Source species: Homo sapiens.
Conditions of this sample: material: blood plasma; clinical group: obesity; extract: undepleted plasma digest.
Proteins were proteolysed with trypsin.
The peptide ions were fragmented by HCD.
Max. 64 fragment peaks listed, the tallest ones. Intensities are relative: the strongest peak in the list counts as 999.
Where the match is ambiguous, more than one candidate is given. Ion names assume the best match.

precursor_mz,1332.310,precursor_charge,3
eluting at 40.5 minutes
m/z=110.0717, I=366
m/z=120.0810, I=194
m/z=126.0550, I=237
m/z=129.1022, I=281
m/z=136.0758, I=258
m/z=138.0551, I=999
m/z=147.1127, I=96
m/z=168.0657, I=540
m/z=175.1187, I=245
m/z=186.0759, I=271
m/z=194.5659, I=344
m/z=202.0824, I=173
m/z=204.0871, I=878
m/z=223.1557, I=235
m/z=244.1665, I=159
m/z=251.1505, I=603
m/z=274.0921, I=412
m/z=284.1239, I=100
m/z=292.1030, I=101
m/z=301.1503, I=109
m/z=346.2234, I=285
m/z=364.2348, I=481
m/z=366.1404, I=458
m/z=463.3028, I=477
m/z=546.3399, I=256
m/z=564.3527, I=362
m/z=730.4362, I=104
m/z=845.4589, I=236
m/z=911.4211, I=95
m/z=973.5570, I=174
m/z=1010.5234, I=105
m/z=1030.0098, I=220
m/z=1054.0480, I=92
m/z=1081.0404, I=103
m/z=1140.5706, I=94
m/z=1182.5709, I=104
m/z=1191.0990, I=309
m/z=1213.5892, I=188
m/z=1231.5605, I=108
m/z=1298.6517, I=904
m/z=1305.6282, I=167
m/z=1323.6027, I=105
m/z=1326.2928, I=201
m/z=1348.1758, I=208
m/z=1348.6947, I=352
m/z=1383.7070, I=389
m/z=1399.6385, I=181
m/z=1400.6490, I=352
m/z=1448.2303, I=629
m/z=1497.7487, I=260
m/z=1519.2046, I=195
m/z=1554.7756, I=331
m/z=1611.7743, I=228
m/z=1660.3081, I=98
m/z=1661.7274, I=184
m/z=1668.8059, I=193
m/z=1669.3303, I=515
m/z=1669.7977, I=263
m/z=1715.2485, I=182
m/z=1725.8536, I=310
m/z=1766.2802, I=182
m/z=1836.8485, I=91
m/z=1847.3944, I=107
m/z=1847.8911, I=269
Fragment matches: 120.08: imm(F), 136.08: imm(Y), 175.12: y1, 202.08: b2, 284.12: b3-NH3, 301.15: b3, 730.44: y5, 845.46: y6, 973.56: y7, 1140.57: y18 2+, 1182.57: y19-NH3 2+, 1191.10: y19 2+, 1298.65: y21 2+, 1326.29: parent-H2O 3+, 1348.18: y22 2+, 1383.71: y23 2+, 1399.64: b13, 1448.23: y24 2+, 1497.75: y25 2+, 1554.78: y26 2+, 1611.77: y27 2+, 1660.31: y28-H2O 2+, 1669.33: y28 2+, 1725.85: y29 2+, 1847.89: y31 2+
Best hit: NSVDELN[Deamidated]NNVEAVSQTSSSSFQYMYLLKDLWQKR
ID confidence: 0.70
Close rivals: NSVDELNN[Deamidated]NVEAVSQTSSSSFQYMYLLKDLWQKR - 0.25
Localization is not certain.